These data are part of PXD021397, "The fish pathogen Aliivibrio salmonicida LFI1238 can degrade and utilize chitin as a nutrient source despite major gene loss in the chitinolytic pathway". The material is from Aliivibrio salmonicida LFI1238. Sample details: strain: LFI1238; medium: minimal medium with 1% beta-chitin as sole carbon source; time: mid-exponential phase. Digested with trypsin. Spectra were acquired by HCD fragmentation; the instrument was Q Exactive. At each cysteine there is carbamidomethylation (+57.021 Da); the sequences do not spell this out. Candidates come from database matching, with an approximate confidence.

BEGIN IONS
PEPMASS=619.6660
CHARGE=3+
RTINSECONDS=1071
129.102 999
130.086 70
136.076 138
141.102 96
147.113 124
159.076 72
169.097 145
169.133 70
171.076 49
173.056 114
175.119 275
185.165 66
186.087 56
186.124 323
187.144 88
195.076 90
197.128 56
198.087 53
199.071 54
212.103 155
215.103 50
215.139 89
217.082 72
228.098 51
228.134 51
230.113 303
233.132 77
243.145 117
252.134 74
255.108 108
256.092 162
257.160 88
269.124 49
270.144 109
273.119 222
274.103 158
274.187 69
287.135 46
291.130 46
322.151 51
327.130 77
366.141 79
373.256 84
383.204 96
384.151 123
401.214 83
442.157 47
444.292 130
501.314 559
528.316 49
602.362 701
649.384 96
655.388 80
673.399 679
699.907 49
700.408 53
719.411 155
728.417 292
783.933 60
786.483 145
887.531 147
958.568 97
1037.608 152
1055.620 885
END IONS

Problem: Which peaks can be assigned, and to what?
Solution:
y11: 1055.620
y6: 602.362
y7: 673.399
y5: 501.314
internal GK: 186.124
internal TQ: 230.113
y16++: 728.417
y1: 175.119
internal GTGG: 273.119
b3-H2O: 256.092
b3: 274.103
internal TQ-H2O: 212.103
y16-H2O++: 719.411
y11-H2O: 1037.608
y9: 887.531
internal PA: 169.097
y8: 786.483
y4: 444.292
b4-H2O: 384.151
internal GGK: 243.145
b2: 173.056
internal PAT: 270.144
y10: 958.568
y14++: 649.384
internal PA-CO: 141.102
internal TL: 215.139
internal TL-CO: 187.144
y2-NH3: 257.160
y3: 373.256
y7-H2O: 655.388
internal PAT-H2O: 252.134
internal DT: 217.082
internal GT: 159.076
y2: 274.187
y17-NH3++: 783.933
internal TL-H2O: 197.128
internal QG: 186.087
internal DT-H2O: 199.071
y15++ isotope: 700.408
internal GAV: 228.134
y11++: 528.316
internal TQG-H2O: 269.124
y15++: 699.907
b5-NH3: 442.157
internal TQG: 287.135

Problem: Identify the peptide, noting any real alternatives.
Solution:
- GDTQGTGGKPATLATGAVVR 99%